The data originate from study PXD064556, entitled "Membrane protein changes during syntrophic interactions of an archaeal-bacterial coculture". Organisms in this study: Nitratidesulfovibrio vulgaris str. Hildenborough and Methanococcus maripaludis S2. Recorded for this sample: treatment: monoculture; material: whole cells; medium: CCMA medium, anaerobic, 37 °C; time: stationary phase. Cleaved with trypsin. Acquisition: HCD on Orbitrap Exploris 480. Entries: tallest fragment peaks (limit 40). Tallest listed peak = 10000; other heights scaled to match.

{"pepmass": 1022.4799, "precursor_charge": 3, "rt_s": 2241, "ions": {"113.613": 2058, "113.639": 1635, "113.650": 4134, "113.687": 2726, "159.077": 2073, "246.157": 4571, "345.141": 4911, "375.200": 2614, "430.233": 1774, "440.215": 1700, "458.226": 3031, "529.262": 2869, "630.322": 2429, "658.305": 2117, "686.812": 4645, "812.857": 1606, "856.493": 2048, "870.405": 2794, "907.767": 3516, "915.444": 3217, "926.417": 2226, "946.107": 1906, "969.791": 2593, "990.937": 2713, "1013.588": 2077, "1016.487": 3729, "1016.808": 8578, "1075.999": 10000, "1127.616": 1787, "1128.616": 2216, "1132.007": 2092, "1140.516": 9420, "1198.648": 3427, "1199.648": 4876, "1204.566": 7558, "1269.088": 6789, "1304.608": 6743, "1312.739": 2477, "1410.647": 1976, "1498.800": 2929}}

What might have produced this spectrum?
SAADLAEKEGLENIHDFFEESSRDEAR, probability 99%

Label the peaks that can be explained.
{"159.077": "b2", "246.157": "y2", "345.141": "b4", "375.200": "y3", "430.233": "a5", "440.215": "b5-H2O", "458.226": "b5", "529.262": "b6", "658.305": "b7", "686.812": "y11^2+", "812.857": "y13^2+", "915.444": "b9", "926.417": "y15^2+", "946.107": "y24^3+", "969.791": "y25^3+", "990.937": "y16^2+", "1016.808": "p-NH3^3+", "1075.999": "y18^2+", "1132.007": "y19-NH3^2+", "1140.516": "y19^2+", "1204.566": "y20^2+", "1269.088": "y21^2+", "1304.608": "y22^2+", "1410.647": "b25^2+"}
Another precursor seems to contribute: MLETAGEIADGVLINASNPK (2+, m/z 1022.02): y6 630.322, y8 856.493, y11 1127.616, y12 1198.648